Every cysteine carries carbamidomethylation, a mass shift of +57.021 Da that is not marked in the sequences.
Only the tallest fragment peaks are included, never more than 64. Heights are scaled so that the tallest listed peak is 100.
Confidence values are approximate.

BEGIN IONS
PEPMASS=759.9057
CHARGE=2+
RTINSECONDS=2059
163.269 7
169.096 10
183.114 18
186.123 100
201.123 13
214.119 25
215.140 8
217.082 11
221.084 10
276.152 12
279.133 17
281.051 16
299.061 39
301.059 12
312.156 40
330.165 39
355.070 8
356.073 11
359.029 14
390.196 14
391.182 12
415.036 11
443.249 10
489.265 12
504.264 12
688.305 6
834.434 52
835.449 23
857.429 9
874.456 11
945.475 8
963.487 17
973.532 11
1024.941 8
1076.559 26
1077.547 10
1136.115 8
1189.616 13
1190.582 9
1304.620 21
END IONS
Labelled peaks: y7 = 834.43; b3-H2O = 312.16; b3 = 330.17; y9 = 1076.56; b2-H2O = 183.11; y3 = 390.20; b2 = 201.12; y2 = 276.15; y4 = 489.27; b4 = 443.25
Top hit: ISEIIEPTFVNEK 0.99
Modifications: none | Theoretical neutral mass: 1517.7977 Da | Precursor mass error: -0.6 ppm | Cleavages seen: 7 of 12 | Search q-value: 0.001 | Observed mass: 1517.797 Da | Residues the ladder does not order: I1-S2, I5-E6, P7-F9, E12-K13

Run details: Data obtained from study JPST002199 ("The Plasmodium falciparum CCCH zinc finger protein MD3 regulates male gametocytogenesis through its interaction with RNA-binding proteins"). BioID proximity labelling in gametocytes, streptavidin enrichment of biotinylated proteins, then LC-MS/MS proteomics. Recorded for this sample: organism: Plasmodium falciparum. Proteolysis was carried out with trypsin. Fragmented using HCD.